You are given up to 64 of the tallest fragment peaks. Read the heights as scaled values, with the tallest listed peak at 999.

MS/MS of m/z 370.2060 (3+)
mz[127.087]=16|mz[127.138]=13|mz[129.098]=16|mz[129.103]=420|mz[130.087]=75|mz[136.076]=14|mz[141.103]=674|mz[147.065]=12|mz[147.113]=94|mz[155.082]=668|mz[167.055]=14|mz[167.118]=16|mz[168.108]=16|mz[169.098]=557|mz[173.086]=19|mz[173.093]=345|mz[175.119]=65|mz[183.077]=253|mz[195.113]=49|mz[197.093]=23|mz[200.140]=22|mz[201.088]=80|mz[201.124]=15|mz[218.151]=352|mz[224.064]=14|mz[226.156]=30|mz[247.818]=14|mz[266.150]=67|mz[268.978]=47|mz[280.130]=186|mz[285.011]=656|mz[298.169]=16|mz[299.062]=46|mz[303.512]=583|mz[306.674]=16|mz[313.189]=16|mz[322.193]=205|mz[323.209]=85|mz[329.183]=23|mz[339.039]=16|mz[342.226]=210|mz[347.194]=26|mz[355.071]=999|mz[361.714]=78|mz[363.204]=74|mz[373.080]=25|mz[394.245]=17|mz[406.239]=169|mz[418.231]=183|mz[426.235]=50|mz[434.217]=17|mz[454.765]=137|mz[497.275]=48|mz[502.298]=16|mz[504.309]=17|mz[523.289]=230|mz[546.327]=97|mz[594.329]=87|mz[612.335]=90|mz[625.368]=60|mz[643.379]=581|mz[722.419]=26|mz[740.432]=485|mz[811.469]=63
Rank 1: EAPAPPKAEAK [confident, 99%]
PTMs: none
Mass error: +3.4 ppm
Matched intensity: 54%
Organism: Homo sapiens
Residues whose order the peaks leave open: E1-A2
Peak assignments:
mz[127.087]=16 "?"|mz[127.138]=13 "?"|mz[129.098]=16 "?"|mz[129.103]=420 "y1-18"|mz[130.087]=75 "y1-17"|mz[136.076]=14 "?"|mz[141.103]=674 "?"|mz[147.065]=12 "?"|mz[147.113]=94 "y1"|mz[155.082]=668 "?"|mz[167.055]=14 "?"|mz[167.118]=16 "?"|mz[168.108]=16 "?"|mz[169.098]=557 "?"|mz[173.086]=19 "?"|mz[173.093]=345 "a2"|mz[175.119]=65 "?"|mz[183.077]=253 "b2-18"|mz[195.113]=49 "?"|mz[197.093]=23 "?"|mz[200.140]=22 "y2-18"|mz[201.088]=80 "b2"|mz[201.124]=15 "y2-17"|mz[218.151]=352 "y2"|mz[224.064]=14 "?"|mz[226.156]=30 "?"|mz[247.818]=14 "?"|mz[266.150]=67 "int PAP"|mz[268.978]=47 "?"|mz[280.130]=186 "b3-18"|mz[285.011]=656 "?"|mz[298.169]=16 "?"|mz[299.062]=46 "?"|mz[303.512]=583 "y9(3+)"|mz[306.674]=16 "?"|mz[313.189]=16 "y6-18(2+)"|mz[322.193]=205 "y6(2+)"|mz[323.209]=85 "int PPK"|mz[329.183]=23 "y3-18"|mz[339.039]=16 "?"|mz[342.226]=210 "?"|mz[347.194]=26 "y3"|mz[355.071]=999 "?"|mz[361.714]=78 "y7-18(2+)"|mz[363.204]=74 "int PAPP"|mz[373.080]=25 "?"|mz[394.245]=17 "int APPK"|mz[406.239]=169 "y8(2+)"|mz[418.231]=183 "y4"|mz[426.235]=50 "int PKAE"|mz[434.217]=17 "?"|mz[454.765]=137 "y9(2+)"|mz[497.275]=48 "int PKAEA"|mz[502.298]=16 "?"|mz[504.309]=17 "?"|mz[523.289]=230 "int PPKAE"|mz[546.327]=97 "y5"|mz[594.329]=87 "int PPKAEA"|mz[612.335]=90 "?"|mz[625.368]=60 "y6-18"|mz[643.379]=581 "y6"|mz[722.419]=26 "y7-18"|mz[740.432]=485 "y7"|mz[811.469]=63 "y8"

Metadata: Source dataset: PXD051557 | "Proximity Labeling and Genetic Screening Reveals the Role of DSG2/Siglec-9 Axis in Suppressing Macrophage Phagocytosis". The specimen is from Homo sapiens. Conditions of this sample: strain: A375 melanoma cell line; material: cells; extract: streptavidin enrichment of biotinylated proteins. Proteins were subjected to digestion with trypsin. Instrument = Q Exactive; fragmentation = HCD.